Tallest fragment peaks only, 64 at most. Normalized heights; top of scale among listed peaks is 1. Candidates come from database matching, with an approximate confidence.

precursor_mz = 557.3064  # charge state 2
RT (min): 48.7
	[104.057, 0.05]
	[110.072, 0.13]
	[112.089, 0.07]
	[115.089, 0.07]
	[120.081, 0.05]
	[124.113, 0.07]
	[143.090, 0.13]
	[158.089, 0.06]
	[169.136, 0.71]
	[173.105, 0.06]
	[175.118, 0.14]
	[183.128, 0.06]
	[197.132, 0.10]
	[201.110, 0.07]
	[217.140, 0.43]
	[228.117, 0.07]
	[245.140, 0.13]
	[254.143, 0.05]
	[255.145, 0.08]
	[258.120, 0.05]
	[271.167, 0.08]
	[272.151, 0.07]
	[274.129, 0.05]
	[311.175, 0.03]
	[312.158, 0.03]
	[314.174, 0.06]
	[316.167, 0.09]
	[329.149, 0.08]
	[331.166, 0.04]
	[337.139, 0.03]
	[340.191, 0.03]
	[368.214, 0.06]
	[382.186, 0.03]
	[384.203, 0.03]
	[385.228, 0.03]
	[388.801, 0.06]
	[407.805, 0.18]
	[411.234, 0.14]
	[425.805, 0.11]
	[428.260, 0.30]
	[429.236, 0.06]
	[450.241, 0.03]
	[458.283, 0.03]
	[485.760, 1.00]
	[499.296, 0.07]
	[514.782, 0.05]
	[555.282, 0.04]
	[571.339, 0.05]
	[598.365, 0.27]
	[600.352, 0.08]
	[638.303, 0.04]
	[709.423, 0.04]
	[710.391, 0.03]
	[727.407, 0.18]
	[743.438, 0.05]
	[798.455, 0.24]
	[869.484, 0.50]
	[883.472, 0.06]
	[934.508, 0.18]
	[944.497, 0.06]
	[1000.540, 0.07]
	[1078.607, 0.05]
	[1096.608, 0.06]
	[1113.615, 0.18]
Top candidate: LMAAEGLPVGR
Assignment confidence: 99%
Other possibilities: none in contention
Elemental formula: C48H84N14O14S
Error: -2.7 ppm
Protein match: D-alanine--D-alanine ligase (ddl, Q8NQV2)
Residues: 151-161
Species: Corynebacterium glutamicum
Observed mass: 1112.598 Da
Residues whose order the peaks leave open: L1-M2, G6-L7, P8-G10
Explained peaks: 175.118 y1 | 428.260 y4 | 598.365 y6 | 727.407 y7 | 798.455 y8 | 869.484 y9 | 316.167 b3 | 411.234 y4-NH3 | 710.391 y7-NH3 | 217.140 a2

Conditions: The material is from Corynebacterium glutamicum ATCC 13032. Sample conditions: strain: ATCC 13032; genotype: wild type; material: cells; medium: glucose minimal medium; time: late exponential phase; treatment: regular iron; dose: 36 µM iron. For digestion, trypsin was used. Run on TripleTOF 6600.